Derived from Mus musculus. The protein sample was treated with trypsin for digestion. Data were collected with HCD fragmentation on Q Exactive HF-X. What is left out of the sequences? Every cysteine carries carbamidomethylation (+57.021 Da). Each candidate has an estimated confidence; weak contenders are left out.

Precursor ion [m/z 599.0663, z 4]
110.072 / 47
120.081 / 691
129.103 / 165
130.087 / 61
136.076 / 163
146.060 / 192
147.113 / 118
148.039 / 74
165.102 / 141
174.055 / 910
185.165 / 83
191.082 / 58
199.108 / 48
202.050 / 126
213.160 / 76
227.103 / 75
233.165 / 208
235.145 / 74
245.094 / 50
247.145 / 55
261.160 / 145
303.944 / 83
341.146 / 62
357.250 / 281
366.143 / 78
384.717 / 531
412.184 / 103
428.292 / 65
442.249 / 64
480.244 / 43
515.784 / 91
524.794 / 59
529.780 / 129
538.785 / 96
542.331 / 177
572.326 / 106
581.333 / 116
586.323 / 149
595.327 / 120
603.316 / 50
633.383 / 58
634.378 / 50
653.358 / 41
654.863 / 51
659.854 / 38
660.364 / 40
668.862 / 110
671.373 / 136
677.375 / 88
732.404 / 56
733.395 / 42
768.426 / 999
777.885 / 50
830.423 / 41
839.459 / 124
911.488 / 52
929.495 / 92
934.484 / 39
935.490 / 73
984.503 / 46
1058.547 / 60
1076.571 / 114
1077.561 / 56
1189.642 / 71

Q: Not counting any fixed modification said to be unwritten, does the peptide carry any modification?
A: Yes. On the peptide: dioxidation on W12.

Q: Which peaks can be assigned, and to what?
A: {"imm F": 120.081, "y1-H2O": 129.103, "y1-NH3": 130.087, "y1": 147.113, "int. LV-CO": 185.165, "int. PE-CO": 199.108, "int. LV": 213.160, "int. PE": 227.103, "int. FI-CO": 233.165, "int. VF": 247.145, "int. FI": 261.160, "int. PEN": 341.146, "y3": 357.250, "int. FW(+31.99)": 366.143, "y7^2": 384.717, "int. APEN": 412.184, "y4": 428.292, "b9-H2O^2": 529.780, "b9^2": 538.785, "y5": 542.331, "b10-H2O^2": 586.323, "b10^2": 595.327, "y6-H2O": 653.358, "b11-H2O^2": 659.854, "b11^2": 668.862, "y6": 671.373, "y7": 768.426, "b7": 830.423, "y8": 839.459, "b8-H2O": 911.488, "b8": 929.495, "b9-H2O": 1058.547, "b9": 1076.571, "b10": 1189.642}

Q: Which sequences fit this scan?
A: ESKKEDLVFIFW(+31.99)APENAPLK
Confidence in the match: probable
Lower-ranked matches: -

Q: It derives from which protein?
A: Cofilin-1 (Cfl1, P18760), residues 93 to 112.

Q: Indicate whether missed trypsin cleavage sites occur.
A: After K3 and K4; 2 in total.

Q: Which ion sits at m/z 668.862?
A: The peak at m/z 668.862 belongs to b11^2, i.e. the first 11 residues (ESKKEDLVFIF), charge 2+.